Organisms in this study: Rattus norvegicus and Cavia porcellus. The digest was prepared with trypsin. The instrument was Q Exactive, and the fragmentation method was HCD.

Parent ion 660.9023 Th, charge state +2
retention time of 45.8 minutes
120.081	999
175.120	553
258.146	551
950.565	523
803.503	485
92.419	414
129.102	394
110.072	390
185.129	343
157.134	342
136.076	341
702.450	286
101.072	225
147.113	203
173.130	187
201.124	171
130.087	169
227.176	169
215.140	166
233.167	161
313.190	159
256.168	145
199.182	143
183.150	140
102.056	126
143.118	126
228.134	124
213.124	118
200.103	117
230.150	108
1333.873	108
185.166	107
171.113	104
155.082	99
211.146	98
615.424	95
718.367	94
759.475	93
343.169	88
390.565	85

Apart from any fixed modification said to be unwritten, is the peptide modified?
No modifications to list.

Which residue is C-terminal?
R, arginine.

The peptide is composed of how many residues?
12 residues.

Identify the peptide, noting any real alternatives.
1) SGLLFTSILTLR - 99%

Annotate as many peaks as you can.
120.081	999 [immonium F]
175.120	553 [y1]
258.146	551 [b3]
950.565	523 [y8]
803.503	485 [y7]
92.419	414 [n/a]
129.102	394 [n/a]
110.072	390 [n/a]
185.129	343 [n/a]
157.134	342 [n/a]
136.076	341 [n/a]
702.450	286 [y6]
101.072	225 [n/a]
147.113	203 [n/a]
173.130	187 [n/a]
201.124	171 [n/a]
130.087	169 [n/a]
227.176	169 [n/a]
215.140	166 [n/a]
233.167	161 [n/a]
313.190	159 [n/a]
256.168	145 [n/a]
199.182	143 [n/a]
183.150	140 [n/a]
102.056	126 [n/a]
143.118	126 [n/a]
228.134	124 [n/a]
213.124	118 [n/a]
200.103	117 [n/a]
230.150	108 [a3]
1333.873	108 [n/a]
185.166	107 [n/a]
171.113	104 [n/a]
155.082	99 [n/a]
211.146	98 [n/a]
615.424	95 [y5]
718.367	94 [n/a]
759.475	93 [n/a]
343.169	88 [n/a]
390.565	85 [n/a]